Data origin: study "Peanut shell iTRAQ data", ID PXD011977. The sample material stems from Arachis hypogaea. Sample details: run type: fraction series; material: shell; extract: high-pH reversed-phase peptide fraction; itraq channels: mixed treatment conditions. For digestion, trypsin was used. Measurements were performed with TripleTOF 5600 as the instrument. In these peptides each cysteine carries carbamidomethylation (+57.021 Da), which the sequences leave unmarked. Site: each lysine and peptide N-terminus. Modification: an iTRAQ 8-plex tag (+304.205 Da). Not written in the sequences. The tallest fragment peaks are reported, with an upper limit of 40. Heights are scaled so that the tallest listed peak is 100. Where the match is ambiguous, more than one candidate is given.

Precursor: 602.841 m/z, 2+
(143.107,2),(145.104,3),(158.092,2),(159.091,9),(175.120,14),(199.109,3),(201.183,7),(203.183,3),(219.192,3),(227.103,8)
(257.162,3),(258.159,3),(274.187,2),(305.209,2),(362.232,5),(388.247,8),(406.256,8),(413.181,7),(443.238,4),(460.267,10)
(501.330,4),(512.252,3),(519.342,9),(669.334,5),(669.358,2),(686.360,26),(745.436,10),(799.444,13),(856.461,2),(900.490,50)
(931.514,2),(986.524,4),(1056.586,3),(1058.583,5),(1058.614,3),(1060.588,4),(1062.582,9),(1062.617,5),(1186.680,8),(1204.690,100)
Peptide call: TLPEWVR
How sure: secure
Chemical formula: C49[13C]7H89N14[15N]O14 | Calculated monoisotopic mass: 1203.6919 Da | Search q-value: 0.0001 | Order taken from the database: P3-E4
Marked peaks:
158.092  y1-NH3+
159.091  W immonium
175.120  y1+
257.162  y2-NH3+
274.187  y2+
305.209  tag ion
406.256  b1+
413.181  int. PEW
443.238  y3-NH3+
460.267  y3+
501.330  b2-H2O+
512.252  int. PEWV
519.342  b2+
669.334  y5-NH3+
686.360  y5+
745.436  b4+
799.444  y6+
931.514  b5+
1204.690  parent+